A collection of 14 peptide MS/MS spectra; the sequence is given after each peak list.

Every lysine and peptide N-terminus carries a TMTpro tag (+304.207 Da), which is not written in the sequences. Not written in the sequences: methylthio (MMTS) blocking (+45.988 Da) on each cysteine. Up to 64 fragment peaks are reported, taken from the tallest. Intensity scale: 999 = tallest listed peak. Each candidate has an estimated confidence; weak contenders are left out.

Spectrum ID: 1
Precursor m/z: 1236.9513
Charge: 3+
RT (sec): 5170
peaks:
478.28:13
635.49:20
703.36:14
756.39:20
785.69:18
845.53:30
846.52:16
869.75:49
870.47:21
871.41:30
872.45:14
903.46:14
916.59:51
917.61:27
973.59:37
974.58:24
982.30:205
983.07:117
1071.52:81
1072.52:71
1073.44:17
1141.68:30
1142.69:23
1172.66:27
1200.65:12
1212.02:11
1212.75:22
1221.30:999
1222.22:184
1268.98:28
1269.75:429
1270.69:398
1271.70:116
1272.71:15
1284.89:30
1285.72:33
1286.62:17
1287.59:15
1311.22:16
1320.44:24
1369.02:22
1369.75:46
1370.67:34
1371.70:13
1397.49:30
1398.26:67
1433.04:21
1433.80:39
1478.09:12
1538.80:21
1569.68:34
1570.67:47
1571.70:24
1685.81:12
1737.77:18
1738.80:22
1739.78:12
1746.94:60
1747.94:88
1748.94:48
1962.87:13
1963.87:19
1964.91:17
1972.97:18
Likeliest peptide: GVSSPIAGPAQPPPWPQPAPWSQPAFYDSSER, probability 99%
Modifications: only the fixed ones
Precursor mass error: -0.3 ppm
Share of listed intensity explained: 39%
Backbone bonds with an ion: 12 of 31
Measured neutral mass: 3707.832 Da
Identified fragments:
  478.28 y_4
  756.39 y_6
  1071.52 y_9
  1569.68 y_13
  1737.77 y_15
  982.30 y_17++
  1284.89 y_22++
  1320.44 y_23++
  1397.49 y_25++
  1433.04 y_26++
  845.53 b_6
  916.59 b_7
  973.59 b_8
  1141.68 b_10
  1269.75 b_11
  1746.94 b_15
  846.52 b_6 isotope
  917.61 b_7 isotope
  1142.69 b_10 isotope
  1270.69 b_11 isotope
  1738.80 y_15 isotope

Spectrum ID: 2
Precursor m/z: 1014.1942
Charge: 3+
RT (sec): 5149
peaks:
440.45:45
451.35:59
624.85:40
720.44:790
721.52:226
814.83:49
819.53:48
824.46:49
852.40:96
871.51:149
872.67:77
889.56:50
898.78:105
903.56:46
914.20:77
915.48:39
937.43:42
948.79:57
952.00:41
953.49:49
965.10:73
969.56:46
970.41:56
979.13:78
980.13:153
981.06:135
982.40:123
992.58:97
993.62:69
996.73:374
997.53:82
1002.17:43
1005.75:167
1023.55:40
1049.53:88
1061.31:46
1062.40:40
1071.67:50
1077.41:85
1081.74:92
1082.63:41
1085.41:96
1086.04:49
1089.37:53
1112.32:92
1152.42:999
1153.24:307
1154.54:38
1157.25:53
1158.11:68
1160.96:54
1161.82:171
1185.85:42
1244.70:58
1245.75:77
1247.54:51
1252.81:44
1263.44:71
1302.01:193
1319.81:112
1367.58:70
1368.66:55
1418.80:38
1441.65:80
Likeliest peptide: LDPTCLGMADPASVGNVETVPATK, probability 90%
Modifications: only the fixed ones
Precursor mass error: +1.0 ppm
Share of listed intensity explained: 44%
Backbone bonds with an ion: 7 of 23
Measured neutral mass: 3039.561 Da
Identified fragments:
  451.35 y_1
  720.44 y_4
  819.53 y_5
  1049.53 y_7
  1319.81 y_10
  1418.80 y_11
  1367.58 b_10
  996.73 b_17++
  903.56 y_6-NH3
  1244.70 y_9-H2O
  1152.42 b_20-H2O++
  852.40 b_14-H2O++ or a_5
  721.52 y_4 isotope
  1368.66 b_10 isotope

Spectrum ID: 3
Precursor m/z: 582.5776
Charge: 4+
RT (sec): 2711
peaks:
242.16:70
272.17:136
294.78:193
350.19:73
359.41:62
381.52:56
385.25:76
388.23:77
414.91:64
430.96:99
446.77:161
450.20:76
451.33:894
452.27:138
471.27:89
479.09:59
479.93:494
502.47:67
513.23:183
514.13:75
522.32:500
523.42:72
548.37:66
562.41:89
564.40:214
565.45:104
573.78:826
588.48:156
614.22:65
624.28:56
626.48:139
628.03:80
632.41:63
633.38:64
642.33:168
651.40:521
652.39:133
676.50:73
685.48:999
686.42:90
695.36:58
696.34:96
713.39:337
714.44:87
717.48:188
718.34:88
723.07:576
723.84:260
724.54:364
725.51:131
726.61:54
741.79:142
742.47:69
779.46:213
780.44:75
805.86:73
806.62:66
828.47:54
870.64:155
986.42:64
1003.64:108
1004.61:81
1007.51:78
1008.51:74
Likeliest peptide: EQMEKDIQEHK, probability 99%
Modifications: only the fixed ones
Precursor mass error: +1.7 ppm
Share of listed intensity explained: 34%
Backbone bonds with an ion: 7 of 10
Measured neutral mass: 2326.281 Da
Identified fragments:
  451.33 y_1
  588.48 y_2
  294.78 y_2++
  717.48 y_3
  359.41 y_3++
  479.93 y_5++
  562.41 b_2
  628.03 b_5++
  685.48 b_6++
  741.79 b_7++
  870.64 b_9++
  828.47 y_4-NH3
  452.27 y_1 isotope
  718.34 y_3 isotope

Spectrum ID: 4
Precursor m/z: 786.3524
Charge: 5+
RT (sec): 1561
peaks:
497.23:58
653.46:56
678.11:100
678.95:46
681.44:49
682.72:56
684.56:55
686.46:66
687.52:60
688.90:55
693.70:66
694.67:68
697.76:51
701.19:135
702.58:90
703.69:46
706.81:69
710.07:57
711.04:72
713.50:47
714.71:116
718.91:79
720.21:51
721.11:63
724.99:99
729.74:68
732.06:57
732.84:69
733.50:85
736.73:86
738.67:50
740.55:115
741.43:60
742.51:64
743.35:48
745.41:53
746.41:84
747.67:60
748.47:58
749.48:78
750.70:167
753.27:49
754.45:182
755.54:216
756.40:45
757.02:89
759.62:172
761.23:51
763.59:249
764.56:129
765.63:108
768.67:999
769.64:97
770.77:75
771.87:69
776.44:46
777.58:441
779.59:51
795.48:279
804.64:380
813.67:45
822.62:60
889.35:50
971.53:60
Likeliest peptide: SHQSSYGQHGSGSSQSSGYGQHGSSSGQTSGFGQHR, probability 90%
Modifications: only the fixed ones
Precursor mass error: -0.1 ppm
Share of listed intensity explained: 12%
Backbone bonds with an ion: 4 of 35
Measured neutral mass: 3926.726 Da
Identified fragments:
  497.23 y_4
  701.19 y_6
  889.35 y_8
  804.64 y_24+++
  759.62 b_12++

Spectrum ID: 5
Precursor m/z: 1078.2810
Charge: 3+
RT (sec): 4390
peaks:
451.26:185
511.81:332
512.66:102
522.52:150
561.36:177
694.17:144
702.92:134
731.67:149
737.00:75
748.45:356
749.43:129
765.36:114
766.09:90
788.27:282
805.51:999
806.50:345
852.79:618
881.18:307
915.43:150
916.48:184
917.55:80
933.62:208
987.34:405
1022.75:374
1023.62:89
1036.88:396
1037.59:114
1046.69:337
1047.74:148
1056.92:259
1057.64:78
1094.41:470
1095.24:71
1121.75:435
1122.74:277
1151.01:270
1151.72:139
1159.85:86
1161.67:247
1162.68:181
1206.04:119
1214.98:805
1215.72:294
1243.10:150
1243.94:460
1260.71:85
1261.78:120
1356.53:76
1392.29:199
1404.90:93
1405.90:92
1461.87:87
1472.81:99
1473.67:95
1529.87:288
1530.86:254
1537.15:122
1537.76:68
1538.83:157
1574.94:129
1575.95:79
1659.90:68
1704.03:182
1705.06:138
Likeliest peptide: IKGDVPSVGLEGPDVDLQGPEAK, probability 99%
Modifications: only the fixed ones
Precursor mass error: +1.2 ppm
Share of listed intensity explained: 83%
Backbone bonds with an ion: 15 of 22
Measured neutral mass: 3231.821 Da
Identified fragments:
  451.26 y_1
  522.52 y_2
  748.45 y_4
  805.51 y_5
  933.62 y_6
  1046.69 y_7
  1161.67 y_8
  1260.71 y_9
  1472.81 y_11
  737.00 y_11++
  1529.87 y_12
  765.36 y_12++
  1056.92 y_18++
  1022.75 b_4
  511.81 b_4++
  1121.75 b_5
  561.36 b_5++
  1404.90 b_8
  702.92 b_8++
  1461.87 b_9
  731.67 b_9++
  1574.94 b_10
  788.27 b_10++
  1704.03 b_11
  852.79 b_11++
  881.18 b_12++
  987.34 b_14++
  1036.88 b_15++
  1094.41 b_16++
  1151.01 b_17++
  1214.98 b_18++
  1243.10 b_19++
  1356.53 b_21++
  916.48 y_6-NH3
  915.43 y_15++ or y_6-H2O
  749.43 y_4 isotope
  806.50 y_5 isotope
  917.55 y_6-NH3 isotope
  1023.62 b_4 isotope
  1047.74 y_7 isotope
  1122.74 b_5 isotope
  1162.68 y_8 isotope
  1405.90 b_8 isotope
  1473.67 y_11 isotope
  1530.86 y_12 isotope
  1575.95 b_10 isotope
  1705.06 b_11 isotope

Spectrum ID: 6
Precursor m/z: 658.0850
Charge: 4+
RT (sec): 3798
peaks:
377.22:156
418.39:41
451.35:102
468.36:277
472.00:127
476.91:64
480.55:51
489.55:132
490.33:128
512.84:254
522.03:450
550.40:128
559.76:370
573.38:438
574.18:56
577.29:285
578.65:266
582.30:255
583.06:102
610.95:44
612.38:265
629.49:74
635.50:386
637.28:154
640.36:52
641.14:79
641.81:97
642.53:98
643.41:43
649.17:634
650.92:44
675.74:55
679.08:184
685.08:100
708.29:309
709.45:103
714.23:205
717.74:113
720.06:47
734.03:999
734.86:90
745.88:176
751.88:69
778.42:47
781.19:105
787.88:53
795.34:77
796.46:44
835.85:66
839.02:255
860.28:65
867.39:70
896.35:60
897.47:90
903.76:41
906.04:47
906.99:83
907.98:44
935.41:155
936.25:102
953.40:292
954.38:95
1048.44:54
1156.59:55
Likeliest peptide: SHLYHPGSPWPIGTSMSLSDR, probability 99%
Modifications: only the fixed ones
Precursor mass error: +1.1 ppm
Share of listed intensity explained: 51%
Backbone bonds with an ion: 10 of 20
Measured neutral mass: 2628.311 Da
Identified fragments:
  377.22 y_3
  577.29 y_5
  708.29 y_6
  795.34 y_7
  896.35 y_8
  953.40 y_9
  582.30 y_11++
  642.53 b_3
  472.00 b_5++
  734.03 b_10++
  522.03 b_11+++
  839.02 b_12++
  559.76 b_12+++
  867.39 b_13++
  578.65 b_13+++
  778.42 y_7-NH3
  935.41 y_9-H2O
  573.38 y_11-H2O++
  643.41 b_3 isotope
  709.45 y_6 isotope
  796.46 y_7 isotope
  936.25 y_9-H2O isotope
  954.38 y_9 isotope

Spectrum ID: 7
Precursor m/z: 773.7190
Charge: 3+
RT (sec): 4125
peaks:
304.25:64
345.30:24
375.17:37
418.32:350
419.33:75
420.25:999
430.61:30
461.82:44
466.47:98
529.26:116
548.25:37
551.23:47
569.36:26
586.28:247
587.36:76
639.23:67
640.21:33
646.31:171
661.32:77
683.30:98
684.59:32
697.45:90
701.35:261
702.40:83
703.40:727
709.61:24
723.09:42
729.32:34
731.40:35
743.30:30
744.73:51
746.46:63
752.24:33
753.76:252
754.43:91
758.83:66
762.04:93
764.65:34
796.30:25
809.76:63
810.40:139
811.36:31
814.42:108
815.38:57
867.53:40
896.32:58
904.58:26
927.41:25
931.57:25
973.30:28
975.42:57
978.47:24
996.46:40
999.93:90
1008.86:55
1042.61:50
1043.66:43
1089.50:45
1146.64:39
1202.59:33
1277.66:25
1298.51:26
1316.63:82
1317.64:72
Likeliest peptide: IPSEEASQMDLLDGPGAER, probability 99%
Modifications: only the fixed ones
Precursor mass error: -1.4 ppm
Share of listed intensity explained: 50%
Backbone bonds with an ion: 11 of 18
Measured neutral mass: 2318.135 Da
Identified fragments:
  304.25 y_2
  375.17 y_3
  529.26 y_5
  586.28 y_6
  701.35 y_7
  814.42 y_8
  1042.61 y_10
  418.32 b_1
  731.40 b_4
  931.57 b_6
  466.47 b_6++
  1146.64 b_8
  1277.66 b_9
  753.76 b_11++
  810.40 b_12++
  867.53 b_13++
  683.30 y_7-H2O
  703.40 a_4
  999.93 b_17-H2O++ or b_17-NH3++
  419.33 b_1 isotope
  702.40 y_7 isotope
  815.38 y_8 isotope

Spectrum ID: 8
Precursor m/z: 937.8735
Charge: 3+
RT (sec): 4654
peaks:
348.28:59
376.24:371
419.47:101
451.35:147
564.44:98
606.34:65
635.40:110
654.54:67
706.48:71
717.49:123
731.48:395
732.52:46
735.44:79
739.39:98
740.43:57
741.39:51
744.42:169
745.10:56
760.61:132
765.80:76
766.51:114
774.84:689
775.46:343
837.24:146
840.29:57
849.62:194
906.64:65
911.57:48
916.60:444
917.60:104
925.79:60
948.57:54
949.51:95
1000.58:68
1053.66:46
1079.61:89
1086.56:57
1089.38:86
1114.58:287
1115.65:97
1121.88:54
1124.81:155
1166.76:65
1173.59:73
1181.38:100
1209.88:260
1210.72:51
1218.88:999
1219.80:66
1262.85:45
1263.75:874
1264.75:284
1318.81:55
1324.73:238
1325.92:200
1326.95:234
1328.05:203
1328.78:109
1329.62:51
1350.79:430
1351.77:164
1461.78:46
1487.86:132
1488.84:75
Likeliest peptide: APPPVAYNPIHSPSYPLAALK, probability 99%
Modifications: only the fixed ones
Precursor mass error: +0.2 ppm
Share of listed intensity explained: 77%
Backbone bonds with an ion: 17 of 20
Measured neutral mass: 2810.599 Da
Identified fragments:
  451.35 y_1
  564.44 y_2
  635.40 y_3
  706.48 y_4
  916.60 y_6
  1079.61 y_7
  1166.76 y_8
  1263.75 y_9
  1350.79 y_10
  1487.86 y_11
  744.42 y_11++
  849.62 y_13++
  906.64 y_14++
  1121.88 y_18++
  1218.88 y_20++
  376.24 b_1
  766.51 b_5
  419.47 b_6++
  1000.58 b_7
  1114.58 b_8
  606.34 b_9++
  1324.73 b_10
  1461.78 b_11
  731.48 b_11++
  774.84 b_12++
  948.57 b_15++
  1053.66 b_17++
  1089.38 b_18++
  1124.81 b_19++
  1181.38 b_20++
  735.44 y_11-H2O++
  1209.88 y_20-H2O++
  348.28 a_1
  917.60 y_6 isotope
  1115.65 b_8 isotope
  1264.75 y_9 isotope
  1325.92 b_10 isotope
  1351.77 y_10 isotope
  1488.84 y_11 isotope

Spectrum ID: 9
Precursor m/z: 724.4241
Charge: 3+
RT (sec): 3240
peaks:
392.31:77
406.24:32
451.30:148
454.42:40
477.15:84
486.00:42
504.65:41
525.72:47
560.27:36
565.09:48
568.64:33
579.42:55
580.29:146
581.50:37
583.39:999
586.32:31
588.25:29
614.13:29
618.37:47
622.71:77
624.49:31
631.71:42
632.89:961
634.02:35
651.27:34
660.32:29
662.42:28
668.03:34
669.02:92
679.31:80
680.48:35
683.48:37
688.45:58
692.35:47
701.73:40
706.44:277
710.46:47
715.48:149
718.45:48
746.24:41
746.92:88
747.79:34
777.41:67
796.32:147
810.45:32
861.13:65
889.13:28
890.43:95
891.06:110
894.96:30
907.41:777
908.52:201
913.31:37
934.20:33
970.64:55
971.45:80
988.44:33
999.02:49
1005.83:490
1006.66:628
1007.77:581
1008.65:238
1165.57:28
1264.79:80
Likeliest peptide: SPEKDVPMVEK, probability 99%
Modifications: only the fixed ones
Precursor mass error: +0.7 ppm
Share of listed intensity explained: 58%
Backbone bonds with an ion: 8 of 10
Measured neutral mass: 2170.250 Da
Identified fragments:
  451.30 y_1
  580.29 y_2
  679.31 y_3
  810.45 y_4
  907.41 y_5
  454.42 y_5++
  1006.66 y_6
  777.41 y_8++
  392.31 b_1
  618.37 b_3
  1165.57 b_5
  583.39 b_5++
  1264.79 b_6
  632.89 b_6++
  746.92 b_8++
  796.32 b_9++
  861.13 b_10++
  662.42 y_3-NH3
  890.43 y_10++ or y_5-NH3
  680.48 y_3 isotope
  908.52 y_5 isotope

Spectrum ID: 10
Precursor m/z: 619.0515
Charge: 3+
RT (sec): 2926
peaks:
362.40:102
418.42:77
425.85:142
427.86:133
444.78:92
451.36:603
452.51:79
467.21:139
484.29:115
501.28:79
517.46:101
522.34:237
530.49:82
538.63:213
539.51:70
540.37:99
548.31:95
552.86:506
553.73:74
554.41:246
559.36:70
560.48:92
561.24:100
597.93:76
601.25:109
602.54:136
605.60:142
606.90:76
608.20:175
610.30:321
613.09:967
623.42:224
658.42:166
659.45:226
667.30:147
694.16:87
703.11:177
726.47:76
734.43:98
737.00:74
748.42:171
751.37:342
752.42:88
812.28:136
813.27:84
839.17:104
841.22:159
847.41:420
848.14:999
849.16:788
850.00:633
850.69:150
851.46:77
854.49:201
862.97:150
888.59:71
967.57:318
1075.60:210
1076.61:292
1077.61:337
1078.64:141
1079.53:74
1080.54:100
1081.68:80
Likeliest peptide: VVHTILHQTAK, probability 99%
Modifications: only the fixed ones
Precursor mass error: -0.5 ppm
Share of listed intensity explained: 36%
Backbone bonds with an ion: 7 of 10
Measured neutral mass: 1854.133 Da
Identified fragments:
  451.36 y_1
  522.34 y_2
  623.42 y_3
  751.37 y_4
  888.59 y_5
  444.78 y_5++
  501.28 y_6++
  726.47 y_10++
  854.49 b_5
  427.86 b_5++
  967.57 b_6
  484.29 b_6++
  552.86 b_7++
  667.30 b_9++
  703.11 b_10++
  734.43 y_4-NH3
  658.42 b_9-H2O++
  613.09 p-H2O+++
  452.51 y_1 isotope
  752.42 y_4 isotope

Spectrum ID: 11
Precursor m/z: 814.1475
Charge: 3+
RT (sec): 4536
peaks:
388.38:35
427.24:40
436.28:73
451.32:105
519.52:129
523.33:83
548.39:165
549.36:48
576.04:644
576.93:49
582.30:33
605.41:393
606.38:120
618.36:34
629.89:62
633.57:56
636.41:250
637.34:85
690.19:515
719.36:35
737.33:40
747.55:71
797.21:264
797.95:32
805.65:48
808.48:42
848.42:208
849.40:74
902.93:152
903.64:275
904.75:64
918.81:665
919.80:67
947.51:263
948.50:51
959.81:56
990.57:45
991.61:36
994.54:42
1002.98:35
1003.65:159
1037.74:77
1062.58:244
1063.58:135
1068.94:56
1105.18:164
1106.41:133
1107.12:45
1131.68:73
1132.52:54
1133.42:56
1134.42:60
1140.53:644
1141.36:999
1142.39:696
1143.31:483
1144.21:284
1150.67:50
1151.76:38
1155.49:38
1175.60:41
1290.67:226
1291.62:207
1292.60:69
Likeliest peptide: MSLPDVDLDLKGPK, probability 99%
Modifications: only the fixed ones
Precursor mass error: -0.9 ppm
Share of listed intensity explained: 52%
Backbone bonds with an ion: 12 of 13
Measured neutral mass: 2439.421 Da
Identified fragments:
  451.32 y_1
  548.39 y_2
  605.41 y_3
  1037.74 y_4
  519.52 y_4++
  576.04 y_5++
  633.57 y_6++
  690.19 y_7++
  747.55 y_8++
  797.21 y_9++
  902.93 y_11++
  959.81 y_12++
  436.28 b_1
  523.33 b_2
  636.41 b_3
  848.42 b_5
  947.51 b_6
  1062.58 b_7
  1175.60 b_8
  1290.67 b_9
  918.81 b_11++
  618.36 b_3-H2O
  549.36 y_2 isotope
  606.38 y_3 isotope
  637.34 b_3 isotope
  849.40 b_5 isotope
  948.50 b_6 isotope
  1063.58 b_7 isotope
  1291.62 b_9 isotope

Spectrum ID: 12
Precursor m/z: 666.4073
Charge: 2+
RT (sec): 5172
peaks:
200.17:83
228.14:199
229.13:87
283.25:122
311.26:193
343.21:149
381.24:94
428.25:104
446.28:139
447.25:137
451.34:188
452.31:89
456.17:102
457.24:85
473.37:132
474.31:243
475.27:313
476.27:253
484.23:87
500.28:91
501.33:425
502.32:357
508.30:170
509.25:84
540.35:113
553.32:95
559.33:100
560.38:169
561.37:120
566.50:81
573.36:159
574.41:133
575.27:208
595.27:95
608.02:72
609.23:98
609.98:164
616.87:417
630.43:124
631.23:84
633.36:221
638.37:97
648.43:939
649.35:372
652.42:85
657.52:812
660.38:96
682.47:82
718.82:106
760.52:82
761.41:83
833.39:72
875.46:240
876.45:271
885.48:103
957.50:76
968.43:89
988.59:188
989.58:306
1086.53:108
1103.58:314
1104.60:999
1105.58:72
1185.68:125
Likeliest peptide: ARQLIAEAR, probability 90%
Modifications: only the fixed ones
Precursor mass error: -0.4 ppm
Share of listed intensity explained: 14%
Backbone bonds with an ion: 5 of 8
Measured neutral mass: 1330.800 Da
Identified fragments:
  446.28 y_4
  559.33 y_5
  660.38 b_3
  957.50 b_6
  1086.53 b_7
  228.14 y_2-H2O
  428.25 y_4-H2O
  657.52 p-H2O++

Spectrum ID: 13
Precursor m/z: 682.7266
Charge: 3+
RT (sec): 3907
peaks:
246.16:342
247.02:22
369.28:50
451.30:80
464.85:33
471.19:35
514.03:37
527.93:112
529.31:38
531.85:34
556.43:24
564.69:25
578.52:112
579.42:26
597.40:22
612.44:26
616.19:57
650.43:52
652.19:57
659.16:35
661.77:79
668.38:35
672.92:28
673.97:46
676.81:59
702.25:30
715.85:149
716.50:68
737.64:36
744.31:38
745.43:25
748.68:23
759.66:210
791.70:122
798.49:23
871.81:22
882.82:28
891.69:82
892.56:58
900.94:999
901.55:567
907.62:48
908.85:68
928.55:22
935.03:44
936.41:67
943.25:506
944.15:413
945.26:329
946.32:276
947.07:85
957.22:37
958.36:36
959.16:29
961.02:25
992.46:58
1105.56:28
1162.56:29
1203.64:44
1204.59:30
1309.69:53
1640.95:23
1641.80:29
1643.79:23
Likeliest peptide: KFGLTFQSPADAR, probability 99%
Modifications: only the fixed ones
Precursor mass error: +1.2 ppm
Share of listed intensity explained: 37%
Backbone bonds with an ion: 9 of 12
Measured neutral mass: 2045.158 Da
Identified fragments:
  246.16 y_2
  529.31 y_5
  616.19 y_6
  744.31 y_7
  992.46 y_9
  1105.56 y_10
  1162.56 y_11
  1309.69 y_12
  737.64 b_1
  369.28 b_1++
  527.93 b_4++
  578.52 b_5++
  715.85 b_7++
  759.66 b_8++
  900.94 b_11++

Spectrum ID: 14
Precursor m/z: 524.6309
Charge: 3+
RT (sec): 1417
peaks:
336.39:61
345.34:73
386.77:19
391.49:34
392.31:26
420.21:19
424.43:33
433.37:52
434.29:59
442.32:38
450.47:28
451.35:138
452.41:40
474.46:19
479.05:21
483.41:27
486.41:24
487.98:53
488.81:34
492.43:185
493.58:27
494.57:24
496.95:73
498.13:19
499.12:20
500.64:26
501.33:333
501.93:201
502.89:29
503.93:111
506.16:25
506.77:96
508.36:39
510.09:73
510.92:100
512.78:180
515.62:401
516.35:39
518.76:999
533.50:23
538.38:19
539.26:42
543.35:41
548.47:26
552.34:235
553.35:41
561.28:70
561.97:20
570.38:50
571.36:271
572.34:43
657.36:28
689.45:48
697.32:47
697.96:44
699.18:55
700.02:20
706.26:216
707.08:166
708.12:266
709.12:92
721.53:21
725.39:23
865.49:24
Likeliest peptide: EHPGGTHTK, probability 99%
Modifications: only the fixed ones
Precursor mass error: -0.3 ppm
Share of listed intensity explained: 43%
Backbone bonds with an ion: 5 of 8
Measured neutral mass: 1570.871 Da
Identified fragments:
  451.35 y_1
  552.34 y_2
  689.45 y_3
  501.33 y_7++
  571.36 b_2
  725.39 b_4
  510.92 b_7++
  492.43 y_7-H2O++
  543.35 a_2
  518.76 p-H2O+++
  452.41 y_1 isotope
  572.34 b_2 isotope

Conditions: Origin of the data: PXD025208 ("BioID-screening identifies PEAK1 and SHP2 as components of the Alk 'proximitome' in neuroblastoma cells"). The biological material was derived from Homo sapiens. Sample conditions: strain: neuroblastoma cell line expressing inducible ALK-BirA*; material: cells; extract: streptavidin pull-down of biotinylated proteins. Cleavage enzyme: trypsin. The measurements used Orbitrap Fusion Lumos as the mass spectrometer and CID for fragmentation. MS2 resolution: low (0.5 m/z tolerance).